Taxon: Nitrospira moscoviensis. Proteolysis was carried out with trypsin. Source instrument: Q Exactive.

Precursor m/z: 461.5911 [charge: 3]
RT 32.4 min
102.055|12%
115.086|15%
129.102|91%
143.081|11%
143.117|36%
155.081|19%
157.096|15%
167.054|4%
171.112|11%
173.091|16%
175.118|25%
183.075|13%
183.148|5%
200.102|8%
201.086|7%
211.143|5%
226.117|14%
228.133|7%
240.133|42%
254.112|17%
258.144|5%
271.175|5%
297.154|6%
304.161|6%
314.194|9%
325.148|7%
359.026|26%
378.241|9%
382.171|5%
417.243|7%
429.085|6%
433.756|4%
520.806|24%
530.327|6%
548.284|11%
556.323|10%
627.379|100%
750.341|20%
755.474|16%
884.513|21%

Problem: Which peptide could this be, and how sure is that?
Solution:
* EAAAGVEKPLLER [firm]

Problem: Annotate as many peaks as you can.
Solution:
a1	102.055
int AA-CO	115.086
int GV-CO	129.102
int AA	143.081
int GV	157.096
a2	173.091
y1	175.118
b2-H2O	183.075
int PL-CO	183.148
int AAG	200.102
b2	201.086
int PL	211.143
int AGV	228.133
int EK-H2O	240.133
b3-H2O	254.112
int EK	258.144
y2	304.161
y5++	314.194
b4-H2O	325.148
y6++	378.241
b5-H2O	382.171
y3	417.243
y7-H2O++	433.756
y9++	520.806
y4	530.327
y10++	556.323
y5	627.379
y6	755.474
y7	884.513

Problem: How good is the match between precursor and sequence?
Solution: The calculated m/z comes out at 461.5928, for an error of -3.7 ppm.

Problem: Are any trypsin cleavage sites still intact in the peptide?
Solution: Zero missed sites.